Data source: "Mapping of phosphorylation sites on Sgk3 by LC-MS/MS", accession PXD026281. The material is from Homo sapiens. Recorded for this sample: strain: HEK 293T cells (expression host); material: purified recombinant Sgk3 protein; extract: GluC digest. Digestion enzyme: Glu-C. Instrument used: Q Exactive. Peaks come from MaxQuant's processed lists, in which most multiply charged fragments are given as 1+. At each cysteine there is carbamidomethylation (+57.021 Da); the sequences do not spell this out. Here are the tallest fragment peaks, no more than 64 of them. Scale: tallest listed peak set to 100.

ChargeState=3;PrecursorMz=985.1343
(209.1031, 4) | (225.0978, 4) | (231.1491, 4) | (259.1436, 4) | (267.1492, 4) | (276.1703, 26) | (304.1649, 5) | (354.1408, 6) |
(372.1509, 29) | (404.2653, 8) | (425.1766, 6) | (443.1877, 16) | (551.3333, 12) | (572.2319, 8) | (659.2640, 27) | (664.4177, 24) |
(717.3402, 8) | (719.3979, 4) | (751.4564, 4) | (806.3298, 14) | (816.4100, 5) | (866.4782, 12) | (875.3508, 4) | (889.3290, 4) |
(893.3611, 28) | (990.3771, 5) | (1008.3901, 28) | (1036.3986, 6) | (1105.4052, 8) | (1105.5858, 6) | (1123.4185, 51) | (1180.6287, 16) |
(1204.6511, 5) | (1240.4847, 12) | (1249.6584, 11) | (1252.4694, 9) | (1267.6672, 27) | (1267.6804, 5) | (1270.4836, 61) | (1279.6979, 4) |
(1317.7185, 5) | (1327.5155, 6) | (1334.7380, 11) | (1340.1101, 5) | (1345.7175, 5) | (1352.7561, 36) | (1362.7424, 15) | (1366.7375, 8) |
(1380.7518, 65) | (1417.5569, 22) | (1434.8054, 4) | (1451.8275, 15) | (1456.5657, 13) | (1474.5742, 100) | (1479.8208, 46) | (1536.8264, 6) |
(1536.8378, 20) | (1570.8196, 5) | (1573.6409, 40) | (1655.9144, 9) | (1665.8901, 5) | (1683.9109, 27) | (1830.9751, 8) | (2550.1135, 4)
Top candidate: FKKFISDKDASIVGFFDDSFSEAHSE
ID confidence: almost certain
Next best: n/a
Mods: none
Formula: C135H193N31O44
Theoretical neutral mass: 2952.3818 Da
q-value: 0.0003
Protein's organism: Homo sapiens
Measured neutral mass: 2952.381 Da
Order not shown by the fragments: F1-K2, K8-A10, H24-E26
Annotated peaks:
ion	m/z
AH internal	209.10
HS internal	225.10
b2-NH3	259.14
b2	276.17
VGF internal	304.16
y3-H2O	354.14
y3	372.15
b3	404.27
y4-H2O	425.18
y4	443.19
b4	551.33
y5	572.23
y6	659.26
b5	664.42
b6	751.46
y7	806.33
b7	866.48
y8-H2O	875.35
y8	893.36
y9-H2O	990.38
y9	1008.39
y10-H2O	1105.41
y10	1123.42
b10	1180.63
b11-H2O	1249.66
y11-H2O	1252.47
b11	1267.67
y11	1270.48
a12	1352.76
b12-H2O	1362.74
b12	1380.75
y12	1417.56
a13	1451.83
y13-H2O	1456.57
y13	1474.57
b13	1479.82
b14	1536.84
y14	1573.64
a15	1655.91
b15-H2O	1665.89
b15	1683.91
b16	1830.98
y23	2550.11